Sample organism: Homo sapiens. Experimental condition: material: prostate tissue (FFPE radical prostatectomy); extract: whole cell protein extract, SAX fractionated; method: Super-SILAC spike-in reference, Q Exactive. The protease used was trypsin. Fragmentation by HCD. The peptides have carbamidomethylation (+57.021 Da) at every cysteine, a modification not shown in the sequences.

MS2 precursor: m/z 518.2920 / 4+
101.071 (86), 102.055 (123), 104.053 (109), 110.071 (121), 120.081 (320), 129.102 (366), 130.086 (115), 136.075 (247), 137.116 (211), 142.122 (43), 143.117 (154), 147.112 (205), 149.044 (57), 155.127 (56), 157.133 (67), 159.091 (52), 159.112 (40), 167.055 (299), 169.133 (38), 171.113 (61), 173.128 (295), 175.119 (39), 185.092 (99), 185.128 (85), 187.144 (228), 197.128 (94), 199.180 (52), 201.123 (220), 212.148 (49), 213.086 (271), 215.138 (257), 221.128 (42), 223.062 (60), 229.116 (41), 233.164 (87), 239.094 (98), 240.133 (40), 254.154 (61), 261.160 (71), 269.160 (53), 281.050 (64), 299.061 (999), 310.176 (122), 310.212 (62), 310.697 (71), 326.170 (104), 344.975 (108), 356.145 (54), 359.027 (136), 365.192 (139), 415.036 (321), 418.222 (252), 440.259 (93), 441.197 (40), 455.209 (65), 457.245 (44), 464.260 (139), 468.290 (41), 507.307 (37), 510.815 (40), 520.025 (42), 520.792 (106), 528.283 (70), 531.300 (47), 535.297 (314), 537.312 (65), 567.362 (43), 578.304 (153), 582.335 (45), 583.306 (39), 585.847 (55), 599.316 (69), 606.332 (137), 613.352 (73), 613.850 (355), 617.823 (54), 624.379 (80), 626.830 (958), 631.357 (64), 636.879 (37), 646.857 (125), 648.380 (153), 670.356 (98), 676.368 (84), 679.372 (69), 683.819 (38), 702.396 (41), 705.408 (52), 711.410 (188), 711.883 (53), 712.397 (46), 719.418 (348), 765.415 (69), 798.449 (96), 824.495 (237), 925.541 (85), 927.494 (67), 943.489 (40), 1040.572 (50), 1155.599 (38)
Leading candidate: LNHVAIAVPDLEKAAAFYK (confident, 99%)
Molecular formula: C97H152N24O26
Share of listed intensity explained: 41%
Bond coverage: 16 of 18
From protein: Methylmalonyl-CoA epimerase, mitochondrial (MCEE, Q96PE7)
Identified fragments:
102.055	imm(E)
110.071	imm(H)
120.081	imm(F)
129.102	y(1)-H2O
130.086	y(1)-NH3
136.075	imm(Y)
147.112	y(1)
310.176	y(2)
326.170	internal-PDL
365.192	b(3)
418.222	y(11)+++
455.209	internal-PDLE
457.245	y(3)
464.260	b(4)
520.792	y(9)++
528.283	y(4)
535.297	b(5)
578.304	y(10)++
583.306	internal-PDLEK
599.316	y(5)
617.823	y(11)-H2O++
626.830	y(11)++
631.357	b(6)-NH3
648.380	b(6)
670.356	y(6)
676.368	y(12)++
702.396	b(7)-NH3
711.883	y(13)++
719.418	b(7)
798.449	y(7)
927.494	y(8)
1040.572	y(9)
1155.599	y(10)